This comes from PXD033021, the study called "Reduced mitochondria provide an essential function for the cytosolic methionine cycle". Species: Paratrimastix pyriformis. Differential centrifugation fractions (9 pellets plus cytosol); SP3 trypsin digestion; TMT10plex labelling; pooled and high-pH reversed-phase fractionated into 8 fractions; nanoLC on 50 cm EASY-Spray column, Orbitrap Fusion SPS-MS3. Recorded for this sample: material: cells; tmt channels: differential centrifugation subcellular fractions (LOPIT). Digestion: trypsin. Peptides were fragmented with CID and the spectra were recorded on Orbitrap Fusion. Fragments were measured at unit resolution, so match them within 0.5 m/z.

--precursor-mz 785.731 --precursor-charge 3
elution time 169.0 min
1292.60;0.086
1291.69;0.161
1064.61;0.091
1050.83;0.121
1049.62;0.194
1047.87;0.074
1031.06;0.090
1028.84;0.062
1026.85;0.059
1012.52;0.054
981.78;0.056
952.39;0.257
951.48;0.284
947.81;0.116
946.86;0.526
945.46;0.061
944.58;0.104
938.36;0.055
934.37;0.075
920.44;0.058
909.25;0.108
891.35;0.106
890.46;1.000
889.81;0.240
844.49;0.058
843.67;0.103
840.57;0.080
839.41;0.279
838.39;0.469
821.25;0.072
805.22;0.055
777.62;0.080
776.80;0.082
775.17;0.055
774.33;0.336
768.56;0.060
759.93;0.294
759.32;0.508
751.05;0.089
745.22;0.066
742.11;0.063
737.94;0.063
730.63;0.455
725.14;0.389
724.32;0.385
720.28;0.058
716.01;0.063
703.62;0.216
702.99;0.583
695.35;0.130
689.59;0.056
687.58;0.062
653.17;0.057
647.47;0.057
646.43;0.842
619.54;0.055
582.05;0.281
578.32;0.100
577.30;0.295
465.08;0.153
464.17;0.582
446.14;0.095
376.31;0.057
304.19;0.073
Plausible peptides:
  (tmt)-EFLGEEDLELINFIC(cam)ER (very strong)
Mods: a TMT 6/10/11-plex tag on the N-terminus and carbamidomethylation on C15 | Elemental formula: C102[13C]4H164N23[15N]O34S | Calculated monoisotopic mass: 2354.1667 Da | Share of listed intensity explained: 52% | Bond coverage: 9 of 16 | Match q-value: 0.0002 | Protein: RNA-binding protein 25 (PAPYR_11312, A0ABQ8U8Z2) | Protein positions: 535-551 | Taxon: Paratrimastix pyriformis | Precursor neutral mass: 2354.171 Da | Order not shown by the fragments: E1-D7, E16-R17
Assigned peaks: 304.19 = y(2); 464.17 = y(3); 577.30 = y(4); 724.32 = y(5); 838.39 = y(6); 951.48 = y(7); 1064.61 = y(8); 1049.62 = b(7); 582.05 = b(8)++; 1291.69 = b(9); 646.43 = b(9)++; 702.99 = b(10)++; 759.32 = b(11)++; 889.81 = b(13)++; 946.86 = b(14)++; 446.14 = y(3)-H2O; 465.08 = y(3) isotope; 578.32 = y(4) isotope; 839.41 = y(6) isotope; 1292.60 = b(9) isotope